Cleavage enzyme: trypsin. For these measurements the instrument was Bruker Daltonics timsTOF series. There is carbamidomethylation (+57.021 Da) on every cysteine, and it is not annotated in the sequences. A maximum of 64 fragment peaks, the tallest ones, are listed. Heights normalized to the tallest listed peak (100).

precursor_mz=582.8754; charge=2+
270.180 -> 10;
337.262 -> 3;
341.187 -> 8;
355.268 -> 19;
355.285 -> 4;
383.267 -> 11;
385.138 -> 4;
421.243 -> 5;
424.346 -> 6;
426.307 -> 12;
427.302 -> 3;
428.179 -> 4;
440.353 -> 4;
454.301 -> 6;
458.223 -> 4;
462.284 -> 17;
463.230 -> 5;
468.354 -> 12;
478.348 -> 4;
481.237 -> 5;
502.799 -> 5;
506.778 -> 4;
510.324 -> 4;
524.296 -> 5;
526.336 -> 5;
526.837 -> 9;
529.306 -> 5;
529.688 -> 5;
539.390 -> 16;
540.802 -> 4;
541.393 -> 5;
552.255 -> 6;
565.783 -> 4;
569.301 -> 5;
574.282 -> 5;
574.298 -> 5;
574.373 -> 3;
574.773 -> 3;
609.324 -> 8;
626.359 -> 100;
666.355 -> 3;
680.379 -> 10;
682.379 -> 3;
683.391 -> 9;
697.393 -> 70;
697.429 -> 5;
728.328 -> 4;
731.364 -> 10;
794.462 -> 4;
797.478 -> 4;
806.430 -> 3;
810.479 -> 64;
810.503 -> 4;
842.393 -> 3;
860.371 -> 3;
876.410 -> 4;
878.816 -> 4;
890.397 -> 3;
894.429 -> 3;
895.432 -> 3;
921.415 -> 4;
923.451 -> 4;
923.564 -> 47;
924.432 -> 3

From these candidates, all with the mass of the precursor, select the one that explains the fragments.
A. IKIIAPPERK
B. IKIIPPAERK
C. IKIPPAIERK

A, which is IKIIAPPERK. Looking at matched b and y ions, we get 10 for A, 7 for B and 5 for C.

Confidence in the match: 0.99
Peak labels: 337.262 b3-H2O; 355.268 b3; 426.307 internal KIIA; 462.284 y8++; 468.354 b4; 526.336 y9++; 529.306 y4; 539.390 b5; 609.324 y5-NH3; 626.359 y5; 697.393 y6; 810.479 y7; 923.564 y8